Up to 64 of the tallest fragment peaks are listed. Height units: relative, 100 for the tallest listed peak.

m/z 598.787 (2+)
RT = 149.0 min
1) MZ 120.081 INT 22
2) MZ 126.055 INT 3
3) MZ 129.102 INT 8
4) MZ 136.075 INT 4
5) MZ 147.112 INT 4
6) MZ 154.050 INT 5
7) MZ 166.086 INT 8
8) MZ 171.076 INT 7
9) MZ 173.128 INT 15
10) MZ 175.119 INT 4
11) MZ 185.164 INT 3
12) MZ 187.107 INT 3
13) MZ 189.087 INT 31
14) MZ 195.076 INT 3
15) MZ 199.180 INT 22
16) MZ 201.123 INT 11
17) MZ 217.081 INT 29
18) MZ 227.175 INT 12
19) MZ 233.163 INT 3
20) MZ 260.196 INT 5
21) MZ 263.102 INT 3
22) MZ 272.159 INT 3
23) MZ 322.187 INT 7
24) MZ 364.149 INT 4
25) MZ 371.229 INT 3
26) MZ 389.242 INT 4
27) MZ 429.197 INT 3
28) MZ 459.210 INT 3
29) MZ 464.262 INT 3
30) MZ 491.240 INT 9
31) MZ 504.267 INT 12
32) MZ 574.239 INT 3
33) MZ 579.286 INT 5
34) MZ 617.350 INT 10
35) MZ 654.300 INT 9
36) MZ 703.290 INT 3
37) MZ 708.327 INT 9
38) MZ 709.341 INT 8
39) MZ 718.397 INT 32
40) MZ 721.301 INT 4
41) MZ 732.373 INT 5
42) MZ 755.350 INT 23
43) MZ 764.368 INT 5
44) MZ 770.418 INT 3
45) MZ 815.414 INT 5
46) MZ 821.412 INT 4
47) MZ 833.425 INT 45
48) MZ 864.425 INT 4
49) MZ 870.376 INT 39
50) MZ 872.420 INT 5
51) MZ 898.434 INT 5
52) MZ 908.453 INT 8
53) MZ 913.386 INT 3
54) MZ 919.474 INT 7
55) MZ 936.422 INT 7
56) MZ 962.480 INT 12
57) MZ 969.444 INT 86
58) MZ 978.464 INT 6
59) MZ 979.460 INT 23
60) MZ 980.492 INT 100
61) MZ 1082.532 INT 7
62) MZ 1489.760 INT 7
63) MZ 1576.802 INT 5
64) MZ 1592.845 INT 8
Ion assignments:
- immonium F, 120.081
- y1-H2O, 129.102
- y1, 147.112
- a2, 189.087
- b2, 217.081
- y2, 260.196
- int(FD), 263.102
- b3, 364.149
- y3-H2O, 371.229
- y3, 389.242
- int(TIDE), 459.210
- y4, 504.267
- y5, 617.350
- y6, 718.397
- y7-H2O, 815.414
- y7, 833.425
- y8-H2O, 962.480
- y8, 980.492
Proposed peptides:
* SEFDTIDELK, 99%
Mods: none
Formula: C52H81N11O21
Backbone bonds with an ion: 8 of 9
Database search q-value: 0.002
Protein match: Trigger factor (tig, A0A6N2SY09)
Position in protein: 258-267
Organism: Schaalia odontolytica
Neutral mass: 1195.559 Da

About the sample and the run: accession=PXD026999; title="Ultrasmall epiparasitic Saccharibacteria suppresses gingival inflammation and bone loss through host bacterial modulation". Source organism: Schaalia odontolytica. The study asks how association with the ultrasmall epibiont Saccharibacteria (TM7) changes its host bacterium Schaalia odontolytica XH001 and its ability to induce periodontal inflammation. Cell wall proteomes of XH001 cultures with and without the TM7 epibiont (5 biological replicates each) were compared by nanoLC-MS/MS. The sample: material: cell wall; medium: brain heart infusion (BHI) broth; time: 24 h growth; extract: mutanolysin-released cell wall proteins. Digestion: trypsin. Analysis was carried out on Orbitrap Fusion.